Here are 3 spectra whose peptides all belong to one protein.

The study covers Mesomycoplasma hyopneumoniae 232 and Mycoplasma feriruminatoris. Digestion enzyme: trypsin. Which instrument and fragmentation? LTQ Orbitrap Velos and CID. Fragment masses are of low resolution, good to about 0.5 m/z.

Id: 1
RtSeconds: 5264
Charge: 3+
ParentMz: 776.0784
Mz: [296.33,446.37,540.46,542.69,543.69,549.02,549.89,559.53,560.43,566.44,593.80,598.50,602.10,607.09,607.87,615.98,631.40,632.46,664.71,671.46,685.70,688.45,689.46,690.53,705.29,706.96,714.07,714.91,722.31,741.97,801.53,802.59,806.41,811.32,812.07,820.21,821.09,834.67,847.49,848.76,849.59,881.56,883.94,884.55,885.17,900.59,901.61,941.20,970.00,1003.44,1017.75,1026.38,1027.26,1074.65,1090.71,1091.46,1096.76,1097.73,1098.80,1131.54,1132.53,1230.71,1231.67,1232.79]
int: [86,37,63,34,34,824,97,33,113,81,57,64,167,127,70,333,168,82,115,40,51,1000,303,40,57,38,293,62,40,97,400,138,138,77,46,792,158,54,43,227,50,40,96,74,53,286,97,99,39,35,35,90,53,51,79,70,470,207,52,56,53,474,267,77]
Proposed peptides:
#1 GEYGFHGVNIGVPVVLGANGIEK	99%
Explained peaks:
ion	m/z
y4	446.37
y5	560.43
y6	631.40
y7	688.45
y8	801.53
y9	900.59
y11	1096.76
y11++	549.02
y12++	598.50
b8	847.49
b10	1074.65
b11	1131.54
b11++	566.44
b12	1230.71
b12++	615.98
b13++	664.71
b14++	714.07
b16++	820.21
b17++	848.76
b18++	883.94
b19++	941.20
b21++	1026.38
b22++	1090.71
y7-NH3	671.46
b12-H2O++	607.09
y6 isotope	632.46
y7 isotope	689.46
y8 isotope	802.59
y9 isotope	901.61
y11 isotope	1097.73
b12 isotope	1231.67

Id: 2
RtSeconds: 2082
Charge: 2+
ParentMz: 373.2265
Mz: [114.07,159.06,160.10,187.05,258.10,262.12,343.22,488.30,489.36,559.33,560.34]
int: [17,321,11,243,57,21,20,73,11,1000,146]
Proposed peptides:
#1 SVAIIDK	98%
Explained peaks:
ion	m/z
y2	262.12
y4	488.30
y5	559.33
b2	187.05
b3	258.10
a2	159.06
y4 isotope	489.36
y5 isotope	560.34

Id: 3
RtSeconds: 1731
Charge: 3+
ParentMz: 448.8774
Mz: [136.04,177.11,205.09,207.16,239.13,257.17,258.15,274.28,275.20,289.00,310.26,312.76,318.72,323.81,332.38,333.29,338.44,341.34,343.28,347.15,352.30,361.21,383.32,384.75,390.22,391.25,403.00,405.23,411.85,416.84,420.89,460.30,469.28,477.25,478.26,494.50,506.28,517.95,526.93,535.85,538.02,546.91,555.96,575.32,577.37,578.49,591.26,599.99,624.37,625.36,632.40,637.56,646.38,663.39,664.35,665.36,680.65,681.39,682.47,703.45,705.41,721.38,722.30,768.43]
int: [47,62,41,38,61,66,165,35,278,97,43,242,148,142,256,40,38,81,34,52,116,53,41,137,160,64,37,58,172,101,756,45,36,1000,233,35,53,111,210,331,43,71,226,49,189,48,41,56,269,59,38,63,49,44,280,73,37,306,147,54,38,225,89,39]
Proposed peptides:
#1 AYRDASGFSDQK	99%
Explained peaks:
ion	m/z
y2	275.20
y3	390.22
y4	477.25
y5	624.37
y5++	312.76
y6	681.39
y6++	341.34
y7	768.43
y7++	384.75
y10++	555.96
b4	506.28
b5	577.37
b6	664.35
b7	721.38
b7++	361.21
b10++	535.85
b11++	599.99
y2-H2O	257.17
y2-NH3	258.15
y4-NH3	460.30
y6-H2O	663.39
b6-H2O	646.38
b6-H2O++	323.81
b7-H2O++	352.30
b10-H2O++	526.93
a2	207.16
imm Y	136.04
b5 isotope	578.49
y5 isotope	625.36
b6 isotope	665.36
y6 isotope	682.47
b7 isotope	722.30

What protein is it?
L-lactate dehydrogenase (ldh, P0C0J2, Mesomycoplasma hyopneumoniae).

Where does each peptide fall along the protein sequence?
AYRDASGFSDQK (129-140), GEYGFHGVNIGVPVVLGANGIEK (261-283), SVAIIDK (300-306).

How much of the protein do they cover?
42 out of 315 residues (13%).